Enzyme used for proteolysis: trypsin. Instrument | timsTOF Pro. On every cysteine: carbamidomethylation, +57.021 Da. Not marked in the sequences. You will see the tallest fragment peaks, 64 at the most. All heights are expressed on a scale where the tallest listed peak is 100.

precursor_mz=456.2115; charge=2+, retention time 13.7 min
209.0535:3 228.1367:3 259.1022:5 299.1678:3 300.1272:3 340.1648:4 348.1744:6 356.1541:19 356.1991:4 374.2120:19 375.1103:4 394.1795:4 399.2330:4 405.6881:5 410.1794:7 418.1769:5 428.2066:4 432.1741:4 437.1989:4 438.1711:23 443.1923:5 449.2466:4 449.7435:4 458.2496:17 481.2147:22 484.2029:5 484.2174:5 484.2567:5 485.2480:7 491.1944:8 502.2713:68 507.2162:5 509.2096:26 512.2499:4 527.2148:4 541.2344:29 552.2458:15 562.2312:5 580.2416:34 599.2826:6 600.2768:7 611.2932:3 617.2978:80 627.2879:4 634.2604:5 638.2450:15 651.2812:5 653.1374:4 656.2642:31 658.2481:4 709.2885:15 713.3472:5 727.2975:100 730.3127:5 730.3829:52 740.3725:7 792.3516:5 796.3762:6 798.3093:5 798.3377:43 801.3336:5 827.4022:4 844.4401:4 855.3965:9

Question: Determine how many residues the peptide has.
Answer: 10 residues long.

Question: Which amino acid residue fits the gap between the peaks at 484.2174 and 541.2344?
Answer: It works out to 57.0170, which fits glycine (G) (residue mass 57.0215).

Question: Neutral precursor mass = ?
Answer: It comes to 910.408 Da, via (m/z − 1.00728) × 2.

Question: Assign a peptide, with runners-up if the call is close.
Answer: LAADGGAHAE, 99%

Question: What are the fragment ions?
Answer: y8+ at 727.2975, y9+ at 798.3377, y7+ at 656.2642, y6+ at 541.2344, y3+ at 356.1541, y8-H2O+ at 709.2885, y7-H2O+ at 638.2450, y5+ at 484.2174, b5+ at 428.2066

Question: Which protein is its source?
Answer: Adenine deaminase (CCNA_03284, B8H3Z4), residues 95 to 104.

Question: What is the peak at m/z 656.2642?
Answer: Assignment for m/z 656.2642: y7+, i.e. the last 7 residues (DGGAHAE), charge 1+.

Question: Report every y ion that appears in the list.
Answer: y3, y5, y6, y7, y8 and y9.